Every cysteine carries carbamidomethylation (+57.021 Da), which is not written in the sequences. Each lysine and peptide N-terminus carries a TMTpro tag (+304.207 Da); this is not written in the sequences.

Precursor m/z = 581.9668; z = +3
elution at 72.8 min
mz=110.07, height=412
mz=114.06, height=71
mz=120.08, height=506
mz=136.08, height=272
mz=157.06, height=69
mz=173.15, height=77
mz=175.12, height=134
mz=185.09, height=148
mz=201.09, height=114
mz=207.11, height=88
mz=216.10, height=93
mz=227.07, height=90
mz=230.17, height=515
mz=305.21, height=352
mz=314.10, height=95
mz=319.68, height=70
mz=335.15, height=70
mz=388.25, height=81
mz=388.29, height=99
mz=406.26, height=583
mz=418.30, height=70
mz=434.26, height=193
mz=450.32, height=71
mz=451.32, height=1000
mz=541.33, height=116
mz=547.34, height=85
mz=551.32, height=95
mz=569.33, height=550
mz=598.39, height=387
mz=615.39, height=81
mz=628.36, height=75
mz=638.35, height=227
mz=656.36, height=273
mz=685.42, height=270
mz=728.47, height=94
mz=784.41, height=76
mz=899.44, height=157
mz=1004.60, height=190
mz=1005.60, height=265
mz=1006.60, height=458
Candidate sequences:
1. TYSQDCSFK, probability 0.99
Chemical formula: C64[13C]14H120N14[15N]4O24S; Monoisotopic mass: 1742.8795 Da; Mass error: -0.5 ppm; Matched intensity: 58%; Bonds covered: 8 of 8; Order taken from the database: none
Labelled peaks: 120.08 is F immonium; 136.08 is Y immonium; 216.10 is internal SQ; 305.21 is cleaved tag; 406.26 is b1; 451.32 is y1; 541.33 is a2; 551.32 is b2-H2O; 569.33 is b2; 598.39 is y2; 628.36 is a3; 638.35 is b3-H2O; 656.36 is b3; 685.42 is y3; 784.41 is b4; 899.44 is b5

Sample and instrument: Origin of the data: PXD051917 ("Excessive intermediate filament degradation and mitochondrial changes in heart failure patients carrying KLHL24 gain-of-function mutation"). The biological source of the sample is Homo sapiens. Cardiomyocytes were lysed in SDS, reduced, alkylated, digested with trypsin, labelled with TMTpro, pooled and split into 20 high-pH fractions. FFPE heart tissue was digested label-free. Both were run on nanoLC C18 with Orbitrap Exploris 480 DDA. The sample was digested using trypsin. The peptide ions were fragmented by HCD; the mass spectrometer was Orbitrap Exploris 480.